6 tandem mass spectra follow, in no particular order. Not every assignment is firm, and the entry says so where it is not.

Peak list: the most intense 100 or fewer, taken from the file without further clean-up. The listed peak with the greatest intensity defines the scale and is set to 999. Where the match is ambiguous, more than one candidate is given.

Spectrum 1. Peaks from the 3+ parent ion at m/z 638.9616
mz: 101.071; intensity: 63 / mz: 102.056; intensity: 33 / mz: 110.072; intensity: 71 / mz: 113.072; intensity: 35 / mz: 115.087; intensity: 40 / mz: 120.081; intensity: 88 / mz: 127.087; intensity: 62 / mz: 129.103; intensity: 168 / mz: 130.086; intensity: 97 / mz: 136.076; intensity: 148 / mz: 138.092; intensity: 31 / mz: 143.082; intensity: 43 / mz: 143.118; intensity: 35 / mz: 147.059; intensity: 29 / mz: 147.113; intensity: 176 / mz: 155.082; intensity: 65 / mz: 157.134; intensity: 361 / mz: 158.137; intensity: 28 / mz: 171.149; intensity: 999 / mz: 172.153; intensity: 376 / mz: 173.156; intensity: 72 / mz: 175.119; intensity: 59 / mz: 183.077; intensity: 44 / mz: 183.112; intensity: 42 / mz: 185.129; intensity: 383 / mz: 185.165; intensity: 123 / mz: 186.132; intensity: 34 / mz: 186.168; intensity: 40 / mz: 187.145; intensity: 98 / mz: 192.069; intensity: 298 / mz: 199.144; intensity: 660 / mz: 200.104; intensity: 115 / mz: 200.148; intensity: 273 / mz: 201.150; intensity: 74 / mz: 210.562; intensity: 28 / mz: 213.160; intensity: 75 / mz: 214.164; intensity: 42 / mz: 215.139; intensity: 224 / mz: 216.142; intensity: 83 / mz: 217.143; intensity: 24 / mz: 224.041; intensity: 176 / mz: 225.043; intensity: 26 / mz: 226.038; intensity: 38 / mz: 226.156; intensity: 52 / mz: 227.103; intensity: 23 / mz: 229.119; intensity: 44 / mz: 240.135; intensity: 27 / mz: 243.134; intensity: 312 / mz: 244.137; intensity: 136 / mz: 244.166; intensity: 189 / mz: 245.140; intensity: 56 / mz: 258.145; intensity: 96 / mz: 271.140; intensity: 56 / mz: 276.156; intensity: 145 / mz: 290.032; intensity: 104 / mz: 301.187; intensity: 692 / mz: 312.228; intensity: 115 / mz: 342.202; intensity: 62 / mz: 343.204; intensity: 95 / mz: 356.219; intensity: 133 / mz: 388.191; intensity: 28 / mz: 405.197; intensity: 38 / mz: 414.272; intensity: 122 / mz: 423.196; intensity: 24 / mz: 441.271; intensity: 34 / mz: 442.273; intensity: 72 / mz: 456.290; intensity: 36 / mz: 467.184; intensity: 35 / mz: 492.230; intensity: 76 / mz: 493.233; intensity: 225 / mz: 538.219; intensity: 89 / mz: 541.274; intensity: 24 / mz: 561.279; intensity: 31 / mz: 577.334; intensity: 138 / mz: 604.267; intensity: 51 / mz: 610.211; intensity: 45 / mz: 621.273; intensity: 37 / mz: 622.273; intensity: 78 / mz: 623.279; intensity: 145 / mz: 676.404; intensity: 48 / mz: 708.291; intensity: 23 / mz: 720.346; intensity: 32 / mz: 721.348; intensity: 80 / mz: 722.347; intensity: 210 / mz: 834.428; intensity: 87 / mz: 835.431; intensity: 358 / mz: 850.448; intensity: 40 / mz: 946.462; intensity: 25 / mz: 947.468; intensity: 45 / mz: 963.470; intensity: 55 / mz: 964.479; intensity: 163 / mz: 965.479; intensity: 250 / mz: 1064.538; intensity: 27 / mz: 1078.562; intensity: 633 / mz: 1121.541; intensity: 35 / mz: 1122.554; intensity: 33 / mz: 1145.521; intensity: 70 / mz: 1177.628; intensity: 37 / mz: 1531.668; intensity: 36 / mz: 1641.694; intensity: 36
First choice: IAAQVGDDPC[Propionamide]C[Propionamide]VYIGPK and an aluminium ion in place of three protons (+23.958 Da), position not fixed by the fragments
Probability: 40%
Peak labels: 101.071 (Imm-Q); 129.103 (y1-H2O); 130.086 (y1-NH3); 136.076 (Imm-Y); 147.113 (y1); 157.134 (a2); 158.137 (a2 isotope); 185.129 (b2); 186.132 (b2 isotope); 226.156 (y2-H2O); 244.166 (y2); 271.140 (int(AAQ)); 301.187 (y3); 414.272 (y4); 561.279 (y9++); 577.334 (y5); 676.404 (y6); 850.448 (y7); 1121.541 (y9); 1122.554 (y9 isotope); 1641.694 (y14-H2O)

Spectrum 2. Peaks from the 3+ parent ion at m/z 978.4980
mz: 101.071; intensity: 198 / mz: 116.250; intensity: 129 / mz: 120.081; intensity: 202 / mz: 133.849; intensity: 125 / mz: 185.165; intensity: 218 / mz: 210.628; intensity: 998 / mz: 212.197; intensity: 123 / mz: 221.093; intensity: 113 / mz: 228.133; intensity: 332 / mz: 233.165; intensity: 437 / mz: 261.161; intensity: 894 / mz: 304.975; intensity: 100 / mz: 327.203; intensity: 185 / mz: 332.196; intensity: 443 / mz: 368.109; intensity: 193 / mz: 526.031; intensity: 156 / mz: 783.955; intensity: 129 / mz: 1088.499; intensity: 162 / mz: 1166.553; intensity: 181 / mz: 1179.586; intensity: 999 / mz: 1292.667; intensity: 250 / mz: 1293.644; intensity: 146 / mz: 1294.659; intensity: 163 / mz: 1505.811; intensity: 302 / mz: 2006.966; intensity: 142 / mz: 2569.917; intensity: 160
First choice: IFAPTDQEGEQVINVIGNAYIE[Methyl]EEIK
Probability: 10%
Next best: IFAPTDQEGEQVINVIGNAYIEE[Methyl]EIK, 10%; IFAPTDQEGEQVINVIGNAYIEEE[Methyl]IK, 10%
Peak labels (first sequence): 101.071 (Imm-Q); 120.081 (Imm-F); 228.133 (int(QV)); 233.165 (a2); 261.161 (b2); 327.203 (int(VIN)); 332.196 (b3); 1088.499 (b10); 1179.586 (y10); 1292.667 (y11); 1505.811 (y13)

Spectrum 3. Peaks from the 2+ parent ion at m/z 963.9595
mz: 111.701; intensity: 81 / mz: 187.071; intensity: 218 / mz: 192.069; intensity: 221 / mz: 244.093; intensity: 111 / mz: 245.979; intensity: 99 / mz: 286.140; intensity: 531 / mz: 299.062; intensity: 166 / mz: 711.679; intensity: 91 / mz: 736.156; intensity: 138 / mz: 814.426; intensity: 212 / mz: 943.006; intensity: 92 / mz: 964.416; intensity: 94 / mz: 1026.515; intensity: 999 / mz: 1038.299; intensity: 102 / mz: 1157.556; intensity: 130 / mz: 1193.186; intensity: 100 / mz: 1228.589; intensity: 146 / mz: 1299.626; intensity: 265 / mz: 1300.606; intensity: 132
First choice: GEVVNEAAMPDLTD[Dehydrated]DQLK
Probability: 15%
Next best: GEVVNEAAMPDLTDD[Dehydrated]QLK, 15%; GEVVNEAAMPDLT[Dehydrated]DDQLK, 10%
Peak labels (first sequence): 187.071 (b2); 244.093 (int(NE)); 286.140 (b3); 814.426 (y7); 1026.515 (y9); 1157.556 (y10); 1228.589 (y11); 1299.626 (y12)

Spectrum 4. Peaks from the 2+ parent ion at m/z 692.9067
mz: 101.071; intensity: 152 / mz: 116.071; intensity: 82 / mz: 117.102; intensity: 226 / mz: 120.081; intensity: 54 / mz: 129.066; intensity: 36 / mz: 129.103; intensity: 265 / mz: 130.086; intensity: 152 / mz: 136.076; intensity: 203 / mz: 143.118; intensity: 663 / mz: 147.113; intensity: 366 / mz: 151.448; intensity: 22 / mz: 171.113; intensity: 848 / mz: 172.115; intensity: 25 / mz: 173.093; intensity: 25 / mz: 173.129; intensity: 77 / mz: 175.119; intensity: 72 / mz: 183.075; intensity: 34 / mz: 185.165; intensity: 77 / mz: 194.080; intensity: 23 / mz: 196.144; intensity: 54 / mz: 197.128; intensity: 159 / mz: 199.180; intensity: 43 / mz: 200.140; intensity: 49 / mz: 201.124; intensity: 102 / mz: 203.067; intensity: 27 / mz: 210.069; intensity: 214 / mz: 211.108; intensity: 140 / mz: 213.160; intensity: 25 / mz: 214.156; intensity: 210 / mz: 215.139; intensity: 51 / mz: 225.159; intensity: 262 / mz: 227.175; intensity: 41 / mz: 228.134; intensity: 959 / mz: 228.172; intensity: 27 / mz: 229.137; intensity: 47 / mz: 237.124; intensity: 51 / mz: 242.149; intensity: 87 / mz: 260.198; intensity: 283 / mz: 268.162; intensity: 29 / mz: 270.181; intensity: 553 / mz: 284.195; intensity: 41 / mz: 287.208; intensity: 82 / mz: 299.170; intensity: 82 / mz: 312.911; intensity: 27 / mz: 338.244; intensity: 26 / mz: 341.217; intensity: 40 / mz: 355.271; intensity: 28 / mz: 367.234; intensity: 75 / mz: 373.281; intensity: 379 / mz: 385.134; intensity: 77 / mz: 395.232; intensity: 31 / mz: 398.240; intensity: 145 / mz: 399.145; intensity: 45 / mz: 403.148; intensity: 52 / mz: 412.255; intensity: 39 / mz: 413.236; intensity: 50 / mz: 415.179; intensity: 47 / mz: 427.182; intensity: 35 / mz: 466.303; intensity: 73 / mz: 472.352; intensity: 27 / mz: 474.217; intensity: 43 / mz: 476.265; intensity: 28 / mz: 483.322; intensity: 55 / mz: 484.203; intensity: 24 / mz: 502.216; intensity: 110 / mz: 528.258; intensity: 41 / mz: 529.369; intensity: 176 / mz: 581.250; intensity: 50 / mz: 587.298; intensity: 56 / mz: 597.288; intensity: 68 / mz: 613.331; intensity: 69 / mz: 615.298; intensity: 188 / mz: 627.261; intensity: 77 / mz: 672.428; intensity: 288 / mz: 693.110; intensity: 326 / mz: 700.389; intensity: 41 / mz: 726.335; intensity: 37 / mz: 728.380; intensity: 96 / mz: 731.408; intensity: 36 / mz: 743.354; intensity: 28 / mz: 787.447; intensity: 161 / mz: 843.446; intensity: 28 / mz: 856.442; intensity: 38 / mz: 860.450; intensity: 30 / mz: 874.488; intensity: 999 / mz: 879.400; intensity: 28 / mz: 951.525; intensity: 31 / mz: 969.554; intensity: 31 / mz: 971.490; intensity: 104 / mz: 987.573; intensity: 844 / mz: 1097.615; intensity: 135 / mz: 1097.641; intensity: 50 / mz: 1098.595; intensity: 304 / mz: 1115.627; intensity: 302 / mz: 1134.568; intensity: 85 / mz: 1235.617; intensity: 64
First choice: GLVQISDE[Methyl]GVLLK
Probability: 90%
Modifications: methylation on E8; Formula: C62H109N15O20; Error: +1.1 ppm; Bonds covered: 10 of 12; Source protein: Aspartyl/glutamyl-tRNA(Asn/Gln) amidotransferase subunit B (gatB, O30509)
Peak labels: 101.071 (Imm-Q); 129.103 (y1-H2O); 130.086 (y1-NH3); 143.118 (a2); 147.113 (y1); 171.113 (b2); 172.115 (b2 isotope); 173.129 (int(IS-CO)); 185.165 (int(LV-CO)); 199.180 (int(LL-CO)); 200.140 (int(VQ-CO)); 201.124 (int(IS)); 203.067 (int(SD)); 213.160 (int(LV)); 214.156 (int(QI-CO)); 227.175 (int(LL)); 228.134 (int(VQ)); 229.137 (int(VQ) isotope); 242.149 (int(QI)); 260.198 (y2); 270.181 (b3); 341.217 (int(LVQ)); 355.271 (y3-H2O); 373.281 (y3); 398.240 (b4); 403.148 (int(SDE[Methyl]G)); 415.179 (int(DE[Methyl]GV)); 472.352 (y4); 529.369 (y5); 672.428 (y6); 856.442 (b8); 874.488 (y8); 969.554 (y9-H2O); 987.573 (y9); 1097.615 (y10-H2O); 1098.595 (y10-NH3); 1115.627 (y10)

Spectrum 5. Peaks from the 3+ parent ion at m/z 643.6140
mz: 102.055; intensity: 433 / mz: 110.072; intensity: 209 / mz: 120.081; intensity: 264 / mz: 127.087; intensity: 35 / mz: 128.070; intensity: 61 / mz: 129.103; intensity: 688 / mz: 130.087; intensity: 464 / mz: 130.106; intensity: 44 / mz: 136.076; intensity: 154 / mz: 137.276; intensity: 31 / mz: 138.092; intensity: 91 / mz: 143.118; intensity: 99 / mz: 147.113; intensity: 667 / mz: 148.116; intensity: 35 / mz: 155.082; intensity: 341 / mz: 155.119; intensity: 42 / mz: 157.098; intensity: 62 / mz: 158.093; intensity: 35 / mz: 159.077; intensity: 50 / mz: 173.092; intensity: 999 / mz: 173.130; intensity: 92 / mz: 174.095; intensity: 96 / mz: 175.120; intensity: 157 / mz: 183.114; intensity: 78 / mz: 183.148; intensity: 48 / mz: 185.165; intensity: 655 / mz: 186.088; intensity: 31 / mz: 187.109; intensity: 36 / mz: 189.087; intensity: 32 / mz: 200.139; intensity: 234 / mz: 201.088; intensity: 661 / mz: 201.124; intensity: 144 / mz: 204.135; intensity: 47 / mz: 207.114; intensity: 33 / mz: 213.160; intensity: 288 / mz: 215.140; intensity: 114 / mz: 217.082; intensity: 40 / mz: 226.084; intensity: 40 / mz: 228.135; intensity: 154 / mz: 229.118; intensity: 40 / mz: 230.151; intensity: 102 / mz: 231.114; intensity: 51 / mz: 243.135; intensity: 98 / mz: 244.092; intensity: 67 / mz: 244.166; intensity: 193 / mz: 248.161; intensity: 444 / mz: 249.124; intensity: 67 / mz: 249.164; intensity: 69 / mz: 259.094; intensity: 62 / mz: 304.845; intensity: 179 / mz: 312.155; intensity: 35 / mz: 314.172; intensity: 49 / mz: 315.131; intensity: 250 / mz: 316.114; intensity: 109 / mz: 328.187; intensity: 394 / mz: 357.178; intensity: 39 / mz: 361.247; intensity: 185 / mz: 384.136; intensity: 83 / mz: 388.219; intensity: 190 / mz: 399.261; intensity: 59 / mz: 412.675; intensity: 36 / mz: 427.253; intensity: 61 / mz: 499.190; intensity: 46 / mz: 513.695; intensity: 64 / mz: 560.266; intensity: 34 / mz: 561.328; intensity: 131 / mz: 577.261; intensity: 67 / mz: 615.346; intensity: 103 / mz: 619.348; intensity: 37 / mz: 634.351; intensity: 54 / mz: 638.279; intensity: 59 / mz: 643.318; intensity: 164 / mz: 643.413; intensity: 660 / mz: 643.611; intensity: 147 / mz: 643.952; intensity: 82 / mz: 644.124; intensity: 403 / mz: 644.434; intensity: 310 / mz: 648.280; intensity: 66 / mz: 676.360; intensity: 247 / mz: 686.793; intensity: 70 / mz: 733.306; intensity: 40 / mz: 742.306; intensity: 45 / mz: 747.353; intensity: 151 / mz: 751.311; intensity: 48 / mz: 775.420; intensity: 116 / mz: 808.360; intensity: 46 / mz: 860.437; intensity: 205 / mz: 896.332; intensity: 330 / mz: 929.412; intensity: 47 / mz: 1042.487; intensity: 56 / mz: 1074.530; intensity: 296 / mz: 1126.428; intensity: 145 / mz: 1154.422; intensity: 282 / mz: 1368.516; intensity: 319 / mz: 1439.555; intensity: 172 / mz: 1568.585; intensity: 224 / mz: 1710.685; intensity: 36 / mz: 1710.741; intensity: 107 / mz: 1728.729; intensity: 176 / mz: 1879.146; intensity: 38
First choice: AENLEVSDEEVDAELTK + a calcium ion in place of two protons (+37.947 Da) (site open)
Probability: 90%
Source protein: Trigger factor (tig, P80698)
Peak labels: 102.055 (Imm-E); 129.103 (y1-H2O); 130.087 (y1-NH3); 130.106 (y1-H2O isotope); 147.113 (y1); 148.116 (y1 isotope); 173.092 (a2); 174.095 (a2 isotope); 187.109 (int(VS)); 200.139 (int(NL-CO)); 201.088 (b2); 201.124 (int(EV-CO)); 215.140 (int(LT)); 226.084 (int(EN-H2O)); 228.135 (int(NL)); 229.118 (int(EV)); 230.151 (y2-H2O); 243.135 (int(LE)); 244.092 (int(EN)); 248.161 (y2); 249.164 (y2 isotope); 259.094 (int(EE)); 314.172 (int(AEL)); 315.131 (b3); 316.114 (int(DAE)); 357.178 (int(ENL)); 361.247 (y3); 388.219 (y7++); 561.328 (y5); 676.360 (y6); 686.793 (y12++); 742.306 (y13-H2O++); 751.311 (y13++); 775.420 (y7); 896.332 (b8); 929.412 (y16++); 1126.428 (a10); 1154.422 (b10); 1368.516 (b12); 1439.555 (b13); 1568.585 (b14); 1710.741 (y15-H2O); 1728.729 (y15)

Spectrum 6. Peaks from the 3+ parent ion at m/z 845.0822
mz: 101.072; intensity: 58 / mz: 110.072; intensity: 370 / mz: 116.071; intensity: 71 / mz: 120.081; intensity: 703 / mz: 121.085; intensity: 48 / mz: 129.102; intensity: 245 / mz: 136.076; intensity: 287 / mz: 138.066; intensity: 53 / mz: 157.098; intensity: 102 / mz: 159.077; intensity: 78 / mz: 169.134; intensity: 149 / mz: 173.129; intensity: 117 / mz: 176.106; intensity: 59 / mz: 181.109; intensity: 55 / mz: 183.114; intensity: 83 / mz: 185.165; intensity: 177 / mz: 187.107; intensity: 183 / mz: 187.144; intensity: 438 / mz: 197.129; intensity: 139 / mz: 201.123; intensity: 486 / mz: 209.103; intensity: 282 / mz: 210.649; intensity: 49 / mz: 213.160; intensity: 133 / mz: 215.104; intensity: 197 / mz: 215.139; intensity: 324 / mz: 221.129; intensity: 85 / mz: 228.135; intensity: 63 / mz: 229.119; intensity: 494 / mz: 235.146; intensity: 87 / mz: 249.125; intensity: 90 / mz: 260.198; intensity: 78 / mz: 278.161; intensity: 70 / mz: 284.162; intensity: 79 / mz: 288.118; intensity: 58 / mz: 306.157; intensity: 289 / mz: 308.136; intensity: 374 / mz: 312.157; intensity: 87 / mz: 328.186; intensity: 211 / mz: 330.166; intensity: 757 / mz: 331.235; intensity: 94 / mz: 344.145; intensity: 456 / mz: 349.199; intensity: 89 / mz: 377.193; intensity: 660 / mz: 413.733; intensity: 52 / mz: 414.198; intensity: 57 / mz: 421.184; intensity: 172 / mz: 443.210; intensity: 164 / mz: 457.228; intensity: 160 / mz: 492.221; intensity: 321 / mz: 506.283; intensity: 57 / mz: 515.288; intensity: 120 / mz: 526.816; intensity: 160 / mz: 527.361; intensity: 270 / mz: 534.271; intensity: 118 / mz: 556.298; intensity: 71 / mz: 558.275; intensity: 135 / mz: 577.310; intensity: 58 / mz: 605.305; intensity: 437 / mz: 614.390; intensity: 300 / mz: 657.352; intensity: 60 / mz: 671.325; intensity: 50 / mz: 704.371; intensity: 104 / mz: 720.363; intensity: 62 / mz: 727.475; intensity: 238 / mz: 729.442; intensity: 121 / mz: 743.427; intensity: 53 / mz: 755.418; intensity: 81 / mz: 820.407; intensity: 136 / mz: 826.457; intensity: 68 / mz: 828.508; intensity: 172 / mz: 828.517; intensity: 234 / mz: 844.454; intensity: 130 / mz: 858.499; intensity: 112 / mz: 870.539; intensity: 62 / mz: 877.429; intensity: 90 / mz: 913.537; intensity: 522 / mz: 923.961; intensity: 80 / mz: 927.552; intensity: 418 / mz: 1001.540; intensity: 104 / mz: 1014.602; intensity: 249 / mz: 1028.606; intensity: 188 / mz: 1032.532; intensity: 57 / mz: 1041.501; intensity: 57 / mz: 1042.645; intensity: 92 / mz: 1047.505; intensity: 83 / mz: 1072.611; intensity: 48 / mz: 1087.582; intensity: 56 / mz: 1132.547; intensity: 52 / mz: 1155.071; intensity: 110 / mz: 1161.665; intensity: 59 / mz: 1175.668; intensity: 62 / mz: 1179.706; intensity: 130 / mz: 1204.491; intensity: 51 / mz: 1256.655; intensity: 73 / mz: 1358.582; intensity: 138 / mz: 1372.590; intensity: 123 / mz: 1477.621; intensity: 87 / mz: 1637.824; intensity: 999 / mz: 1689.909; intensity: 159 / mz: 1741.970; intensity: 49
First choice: VGAQNMHFEESGAFTGE[Methyl]ISPVALK
Probability: 85%
Modifications: methylation on E17; Formula: C112H173N29O36S; Error: -2.8 ppm; Bonds covered: 12 of 23; Source protein: Triosephosphate isomerase (tpiA, P27876)
Peak labels: 101.072 (Imm-Q); 110.072 (Imm-H); 120.081 (Imm-F); 121.085 (Imm-F isotope); 129.102 (a2); 157.098 (b2); 228.135 (b3); 260.198 (y2); 284.162 (int(SPV)); 331.235 (y3); 443.210 (b8++); 506.283 (y10-NH3++); 527.361 (y5); 614.390 (y6); 727.475 (y7); 870.539 (y8); 927.552 (y9); 1028.606 (y10); 1175.668 (y11); 1358.582 (b13)

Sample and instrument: The sample analysed here came from Bacillus subtilis subsp. subtilis str. 168. Enzymatic digestion was performed using trypsin. Data were collected on Q Exactive.